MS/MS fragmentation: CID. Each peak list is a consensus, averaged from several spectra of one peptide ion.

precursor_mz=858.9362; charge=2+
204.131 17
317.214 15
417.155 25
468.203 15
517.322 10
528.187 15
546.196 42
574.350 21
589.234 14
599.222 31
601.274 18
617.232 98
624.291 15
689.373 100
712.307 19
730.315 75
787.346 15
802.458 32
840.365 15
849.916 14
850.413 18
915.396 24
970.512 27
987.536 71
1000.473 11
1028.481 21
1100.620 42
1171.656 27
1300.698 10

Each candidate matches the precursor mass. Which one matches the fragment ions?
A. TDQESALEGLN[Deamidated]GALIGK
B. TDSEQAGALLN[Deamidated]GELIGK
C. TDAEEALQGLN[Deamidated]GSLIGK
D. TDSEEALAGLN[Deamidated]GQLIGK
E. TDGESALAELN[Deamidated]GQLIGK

C, that is, TDAEEALQGLN[Deamidated]GSLIGK.

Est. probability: 0.99
Peak identities: y2 = 204.131 | y3 = 317.214 | b4 = 417.155 | y5 = 517.322 | b5-H2O = 528.187 | b5 = 546.196 | y6 = 574.350 | a6 = 589.234 | b6-H2O = 599.222 | b6 = 617.232 | y7 = 689.373 | b7-H2O = 712.307 | b7 = 730.315 | y8 = 802.458 | b8-H2O = 840.365 | p-H2O²⁺ = 849.916 | p-NH3²⁺ = 850.413 | b9 = 915.396 | y10-NH3 = 970.512 | y10 = 987.536 | a10 = 1000.473 | b10 = 1028.481 | y11 = 1100.620 | y12 = 1171.656 | y13 = 1300.698